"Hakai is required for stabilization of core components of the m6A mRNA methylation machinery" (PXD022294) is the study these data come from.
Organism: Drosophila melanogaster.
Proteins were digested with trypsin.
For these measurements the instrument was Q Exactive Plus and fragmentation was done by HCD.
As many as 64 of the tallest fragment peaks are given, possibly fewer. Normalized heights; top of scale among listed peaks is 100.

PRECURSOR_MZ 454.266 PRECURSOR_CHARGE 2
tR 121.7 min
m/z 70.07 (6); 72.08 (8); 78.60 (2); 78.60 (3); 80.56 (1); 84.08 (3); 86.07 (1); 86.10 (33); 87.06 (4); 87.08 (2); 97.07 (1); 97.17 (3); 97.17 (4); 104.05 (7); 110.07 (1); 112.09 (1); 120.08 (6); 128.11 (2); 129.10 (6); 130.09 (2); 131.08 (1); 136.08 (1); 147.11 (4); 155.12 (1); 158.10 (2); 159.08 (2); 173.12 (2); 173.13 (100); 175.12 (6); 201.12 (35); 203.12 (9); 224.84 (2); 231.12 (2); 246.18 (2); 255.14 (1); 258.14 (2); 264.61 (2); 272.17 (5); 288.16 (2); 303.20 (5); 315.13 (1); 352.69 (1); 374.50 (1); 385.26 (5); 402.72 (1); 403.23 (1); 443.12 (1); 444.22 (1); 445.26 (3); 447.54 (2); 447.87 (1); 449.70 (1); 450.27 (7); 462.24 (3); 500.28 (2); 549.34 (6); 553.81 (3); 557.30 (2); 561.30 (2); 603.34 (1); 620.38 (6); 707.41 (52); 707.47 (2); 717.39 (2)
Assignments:
| m/z | ion |
|---|---|
| 147.11 | y1 +K |
| 246.18 | y2 +V |
| 303.20 | y3 +G |
| 450.27 | y4 +F |
| 549.34 | y5 +V |
| 620.38 | y6 +A |
| 707.41 | y7 +S |
| 201.12 | b2 +SL |
| 288.16 | b3 +S |
| 129.10 | y1-H2O |
| 130.09 | y1-NH3 |
| 173.13 | a2 |
| 445.26 | precursor-H2O^2+ |
| 131.08 | int(SA-CO) |
| 159.08 | int(SA) |
| 258.14 | int(SAV) |
| 403.23 | int(VFGV) |
| 72.08 | V immonium |
| 84.08 | K-NH3 immonium |
| 86.10 | L/I immonium |
| 120.08 | F immonium |
Plausible peptides:
* SLSAVFGVK (prob. 99%)
Formula: C42H70N10O12
Share of listed intensity explained: 73%
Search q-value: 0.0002
Measured neutral mass: 906.517 Da
Residues whose order the peaks leave open: S1-L2